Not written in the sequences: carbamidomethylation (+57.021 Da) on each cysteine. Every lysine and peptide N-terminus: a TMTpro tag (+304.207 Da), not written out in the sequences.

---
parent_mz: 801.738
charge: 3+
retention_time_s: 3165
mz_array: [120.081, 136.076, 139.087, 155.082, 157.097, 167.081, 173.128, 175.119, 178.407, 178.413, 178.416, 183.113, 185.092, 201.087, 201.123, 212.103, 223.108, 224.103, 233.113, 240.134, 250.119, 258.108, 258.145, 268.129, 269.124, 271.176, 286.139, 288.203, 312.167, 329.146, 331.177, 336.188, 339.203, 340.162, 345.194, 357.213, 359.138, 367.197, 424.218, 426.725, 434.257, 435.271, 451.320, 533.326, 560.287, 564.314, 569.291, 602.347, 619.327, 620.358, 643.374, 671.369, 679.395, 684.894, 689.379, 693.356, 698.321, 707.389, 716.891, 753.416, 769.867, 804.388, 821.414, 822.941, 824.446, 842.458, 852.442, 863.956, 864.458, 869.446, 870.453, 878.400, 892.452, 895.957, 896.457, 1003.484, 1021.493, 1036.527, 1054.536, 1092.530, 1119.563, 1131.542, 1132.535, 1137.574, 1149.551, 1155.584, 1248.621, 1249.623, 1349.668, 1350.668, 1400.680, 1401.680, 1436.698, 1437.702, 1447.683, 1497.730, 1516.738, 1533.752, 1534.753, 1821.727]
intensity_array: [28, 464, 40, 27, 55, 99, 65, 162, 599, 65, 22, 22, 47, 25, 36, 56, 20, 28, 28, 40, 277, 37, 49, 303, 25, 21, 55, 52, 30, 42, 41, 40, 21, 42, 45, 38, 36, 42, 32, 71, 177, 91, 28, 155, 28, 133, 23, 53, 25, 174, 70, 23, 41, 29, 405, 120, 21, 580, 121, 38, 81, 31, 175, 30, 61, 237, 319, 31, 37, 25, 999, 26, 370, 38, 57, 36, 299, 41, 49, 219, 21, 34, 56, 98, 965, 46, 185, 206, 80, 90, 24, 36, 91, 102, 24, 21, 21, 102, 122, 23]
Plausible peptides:
#1 EVSSYPSTVGAEAQEEFLR - 0.99
Molecular formula: C99[13C]7H164N24[15N]2O37 | Calculated monoisotopic mass: 2402.1926 Da | Intensity explained: 77% | Bond coverage: 18 of 18 | Species: Homo sapiens | Order taken from the database: none
What each peak is: 175.119 -> y1, 288.203 -> y2, 435.271 -> y3, 564.314 -> y4, 693.356 -> y5, 821.414 -> y6, 892.452 -> y7, 1021.493 -> y8, 1092.530 -> y9, 1149.551 -> y10, 1248.621 -> y11, 1349.668 -> y12, 1436.698 -> y13, 1533.752 -> y14, 434.257 -> b1, 533.326 -> b2, 620.358 -> b3, 707.389 -> b4, 870.453 -> b5, 1054.536 -> b7, 1155.584 -> b8, 271.176 -> y2-NH3, 804.388 -> y6-NH3, 1003.484 -> y8-H2O, 1131.542 -> y10-H2O, 1132.535 -> y10-NH3, 1516.738 -> y14-NH3, 602.347 -> b3-H2O, 689.379 -> b4-H2O, 852.442 -> b5-H2O, 1036.527 -> b7-H2O, 1137.574 -> b8-H2O, 679.395 -> a4, 842.458 -> a5, 157.097 -> internal VG, 167.081 -> internal PS-H2O, 173.128 -> internal TV-CO, 183.113 -> internal TV-H2O, 185.092 -> internal PS, 201.087 -> internal AE, 201.123 -> internal TV, 240.134 -> internal TVG-H2O, 258.108 -> internal QE, 258.145 -> internal TVG, 268.129 -> internal PST-H2O, 286.139 -> internal PST, 329.146 -> internal EAQ, 120.081 -> imm F, 136.076 -> imm Y, 1249.623 -> y11 M+1, 1350.668 -> y12 M+1, 1437.702 -> y13 M+1, 1534.753 -> y14 M+1

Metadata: Species of origin: Homo sapiens. Recorded for this sample: strain: HCT116; material: cell lysate; extract: soluble fraction after 48-58 °C heat gradient; multiplexed treatments: water control, O-acetyl-ADP-ribose, ADP-ribose, nicotinamide, NAD, AMP (1 mM each). Digestion: trypsin. Instrument = Orbitrap Fusion Lumos; fragmentation = HCD.